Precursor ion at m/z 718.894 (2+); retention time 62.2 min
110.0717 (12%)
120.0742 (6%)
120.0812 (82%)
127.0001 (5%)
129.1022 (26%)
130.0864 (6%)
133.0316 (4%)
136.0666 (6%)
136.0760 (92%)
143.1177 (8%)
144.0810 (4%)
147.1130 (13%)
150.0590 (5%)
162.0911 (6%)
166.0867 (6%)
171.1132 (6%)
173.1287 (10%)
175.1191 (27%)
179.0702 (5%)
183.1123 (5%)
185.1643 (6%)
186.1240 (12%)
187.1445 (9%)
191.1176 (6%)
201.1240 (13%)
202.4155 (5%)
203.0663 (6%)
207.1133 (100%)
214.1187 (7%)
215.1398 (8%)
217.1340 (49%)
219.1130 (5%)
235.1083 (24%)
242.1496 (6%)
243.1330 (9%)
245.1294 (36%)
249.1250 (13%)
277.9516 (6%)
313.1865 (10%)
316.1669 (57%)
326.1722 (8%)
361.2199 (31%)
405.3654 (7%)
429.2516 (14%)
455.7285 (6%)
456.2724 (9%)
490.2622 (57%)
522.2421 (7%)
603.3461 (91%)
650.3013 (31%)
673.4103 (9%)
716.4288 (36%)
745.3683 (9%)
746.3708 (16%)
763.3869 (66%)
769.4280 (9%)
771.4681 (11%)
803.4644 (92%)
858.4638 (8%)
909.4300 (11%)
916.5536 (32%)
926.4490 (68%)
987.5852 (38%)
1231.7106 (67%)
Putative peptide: [+42.0106]-YPFAISLIESVR
How sure: secure
PTMs: acetylation on the N-terminus | Chemical formula: C68H105N15O19 | Intensity explained: 59% | Observed mass: 1435.773 Da
Peak assignments: [(120.0812, "imm(F)"), (136.0760, "imm(Y)"), (173.1287, "internal IS-28"), (175.1191, "y1"), (183.1123, "internal IS-18"), (191.1176, "internal FA-28"), (201.1240, "internal IS"), (215.1398, "internal IE-28"), (217.1340, "internal PF-28"), (219.1130, "internal FA"), (243.1330, "internal IE"), (245.1294, "internal PF"), (316.1669, "internal PFA"), (361.2199, "y3"), (429.2516, "internal PFAI"), (490.2622, "y4"), (603.3461, "y5"), (716.4288, "y6"), (803.4644, "y7"), (916.5536, "y8"), (987.5852, "y9"), (1231.7106, "y11")]

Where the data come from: The sample was prepared from Homo sapiens. Peptides were fragmented with HCD.